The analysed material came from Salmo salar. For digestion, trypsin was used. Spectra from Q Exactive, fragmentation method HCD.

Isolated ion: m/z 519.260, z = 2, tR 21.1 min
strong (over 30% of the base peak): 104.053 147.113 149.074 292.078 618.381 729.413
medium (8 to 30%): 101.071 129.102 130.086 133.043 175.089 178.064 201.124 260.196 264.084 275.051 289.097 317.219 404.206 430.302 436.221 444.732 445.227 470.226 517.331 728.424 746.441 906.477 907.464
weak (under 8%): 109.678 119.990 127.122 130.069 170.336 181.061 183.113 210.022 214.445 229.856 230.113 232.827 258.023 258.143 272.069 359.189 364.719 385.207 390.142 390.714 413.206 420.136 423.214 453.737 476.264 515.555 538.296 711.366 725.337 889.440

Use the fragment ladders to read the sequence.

Given a precursor m/z of 519.260 and a charge of 2+, the neutral mass equals 1036.505 Da.

Start at 19.018 (water plus a proton) and follow the y series from the C-terminus:
y1 147.113: +128.095 = K
y2 260.196: +113.083 = L/I
y3 317.219: +57.023 = G
y4 430.302: +113.083 = L/I
y5 517.331: +87.029 = S
y6 618.381: +101.050 = T
y7 746.441: +128.060 = Q
y8 906.477: +160.036 = C(+57.02)
What remains between the final y ion and the whole peptide (MH+)? 131.04 = M

Take a proton (1.007) as the start and read the b series from the N-terminus:
b2 292.078: +291.071 = a gap (could be C(+57.02) + M, in either order)
b3 420.136: +128.058 = Q

The matching sequence is MC[+57.0215]QTSLGLK, which has a calculated mass of 1036.505 Da. Telling L from I takes more than these masses.

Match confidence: 99%
Assignments:
imm Q	101.07
imm M	104.05
y1-H2O	129.10
y1-NH3	130.09
imm C(cam)	133.04
y1	147.11
int. SL-H2O	183.11
int. SL	201.12
int. QT	230.11
int. SLG	258.14
y2	260.20
a2	264.08
int. C[+57.0215]Q	289.10
b2	292.08
y3	317.22
int. TSLG	359.19
y7-H2O 2+	364.72
int. C[+57.0215]QT	390.14
b3	420.14
y4	430.30
y8-H2O 2+	444.73
y8-NH3 2+	445.23
y8 2+	453.74
y5	517.33
y6	618.38
y7-H2O	728.42
y7-NH3	729.41
y7	746.44
y8-NH3	889.44
y8	906.48